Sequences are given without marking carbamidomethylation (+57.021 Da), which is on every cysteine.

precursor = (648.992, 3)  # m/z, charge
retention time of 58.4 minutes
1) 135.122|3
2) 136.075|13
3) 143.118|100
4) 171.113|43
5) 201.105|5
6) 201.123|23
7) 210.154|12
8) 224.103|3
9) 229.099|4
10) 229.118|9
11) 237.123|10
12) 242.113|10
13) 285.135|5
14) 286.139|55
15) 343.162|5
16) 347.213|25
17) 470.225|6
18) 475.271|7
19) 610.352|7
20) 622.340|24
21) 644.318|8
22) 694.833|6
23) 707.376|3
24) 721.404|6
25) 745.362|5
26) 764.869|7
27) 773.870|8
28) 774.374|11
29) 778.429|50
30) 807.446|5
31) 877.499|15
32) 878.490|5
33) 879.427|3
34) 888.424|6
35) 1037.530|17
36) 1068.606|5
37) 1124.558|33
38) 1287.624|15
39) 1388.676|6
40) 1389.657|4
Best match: GIDLGTTYSCVGVFKN[+0.9840]GR
ID confidence: 99%
Modifications: deamidation on N16
Theoretical neutral mass: 1943.9411 Da
Matched intensity: 79%
Bond coverage: 13 of 17
Protein: Endoplasmic reticulum chaperone BiP (HSPA5, P11021)
Protein positions: 32-49
Taxon: Homo sapiens
Measured neutral mass: 1943.954 Da
Peak annotations:
1) 135.122|3 n/a
2) 136.075|13 imm. Y
3) 143.118|100 a2
4) 171.113|43 b2
5) 201.105|5 n/a
6) 201.123|23 int. ID-CO
7) 210.154|12 n/a
8) 224.103|3 n/a
9) 229.099|4 n/a
10) 229.118|9 int. ID
11) 237.123|10 n/a
12) 242.113|10 n/a
13) 285.135|5 n/a
14) 286.139|55 b3
15) 343.162|5 n/a
16) 347.213|25 n/a
17) 470.225|6 n/a
18) 475.271|7 y4
19) 610.352|7 n/a
20) 622.340|24 y5
21) 644.318|8 y11^2
22) 694.833|6 y12^2
23) 707.376|3 n/a
24) 721.404|6 y6
25) 745.362|5 y13^2
26) 764.869|7 y14-H2O^2
27) 773.870|8 y14^2
28) 774.374|11 y14^2 13C
29) 778.429|50 y7
30) 807.446|5 n/a
31) 877.499|15 y8
32) 878.490|5 n/a
33) 879.427|3 y16-NH3^2
34) 888.424|6 n/a
35) 1037.530|17 y9
36) 1068.606|5 n/a
37) 1124.558|33 y10
38) 1287.624|15 y11
39) 1388.676|6 y12
40) 1389.657|4 n/a

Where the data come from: The analysed material came from Homo sapiens. Sample details: strain: HCA2-hTert; material: primary fibroblasts; genotype: ATG7 knockout; treatment: heavy SILAC labeling (13C6 Arg, 13C6 Lys); time: 6 days of labeling; medium: SILAC MEM with 15% dialyzed FBS; setting: confluent quiescent culture. Note that fragmentation was by HCD.